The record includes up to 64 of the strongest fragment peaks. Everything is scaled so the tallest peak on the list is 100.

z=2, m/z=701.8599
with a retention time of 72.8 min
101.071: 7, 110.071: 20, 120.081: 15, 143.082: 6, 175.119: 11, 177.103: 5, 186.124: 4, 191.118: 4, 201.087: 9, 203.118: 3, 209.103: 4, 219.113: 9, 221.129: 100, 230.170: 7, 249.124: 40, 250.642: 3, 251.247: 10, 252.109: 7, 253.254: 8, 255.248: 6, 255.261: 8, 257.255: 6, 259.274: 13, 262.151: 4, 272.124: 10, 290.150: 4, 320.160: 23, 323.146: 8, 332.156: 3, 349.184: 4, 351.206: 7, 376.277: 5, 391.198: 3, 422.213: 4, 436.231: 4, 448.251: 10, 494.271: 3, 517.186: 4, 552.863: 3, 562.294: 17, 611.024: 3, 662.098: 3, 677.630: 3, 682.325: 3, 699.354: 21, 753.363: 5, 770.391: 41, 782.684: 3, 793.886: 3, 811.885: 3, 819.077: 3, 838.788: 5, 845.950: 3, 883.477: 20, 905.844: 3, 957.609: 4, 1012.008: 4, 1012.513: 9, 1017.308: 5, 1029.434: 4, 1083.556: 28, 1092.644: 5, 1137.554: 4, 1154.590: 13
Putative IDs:
  TFAAEIAHNVSSR | very strong
Modified residues: none
Calculated monoisotopic mass: 1401.7001 Da
Error: +3.7 ppm
Share of listed intensity explained: 74%
Bond coverage: 11 of 12
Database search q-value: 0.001
Protein match: 60S ribosomal protein L32 (MGAL_10B075356, A0A8B6HBC0)
Protein's organism: Mytilus galloprovincialis
Neutral mass: 1401.705 Da
Order not fixed by the main ion series: T1-F2
Fragment assignments: 175.119 is y1 | 262.151 is y2 | 349.184 is y3 | 448.251 is y4 | 562.294 is y5 | 699.354 is y6 | 770.391 is y7 | 883.477 is y8 | 1012.513 is y9 | 1083.556 is y10 | 1154.590 is y11 | 249.124 is b2 | 320.160 is b3 | 391.198 is b4 | 332.156 is y3-NH3 | 682.325 is y6-NH3 | 753.363 is y7-NH3 | 221.129 is a2 | 143.082 is int(AA) | 191.118 is int(FA-CO) | 201.087 is int(AE) | 209.103 is int(AH) | 219.113 is int(FA) | 252.109 is int(HN) | 272.124 is int(AAE) | 290.150 is int(FAA) | 323.146 is int(AHN) | 422.213 is int(AHNV) | 436.231 is int(IAHN) | 110.071 is imm. H | 120.081 is imm. F

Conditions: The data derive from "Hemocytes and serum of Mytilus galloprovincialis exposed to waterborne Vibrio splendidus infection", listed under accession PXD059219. Derived from Mytilus galloprovincialis. Recorded for this sample: run type: fraction series; material: hemocytes; tmt mix: 5 control and 5 Vibrio splendidus infected pools; fraction: high pH fraction 3. The digest was prepared with trypsin. The instrument in this experiment was LTQ Orbitrap Elite.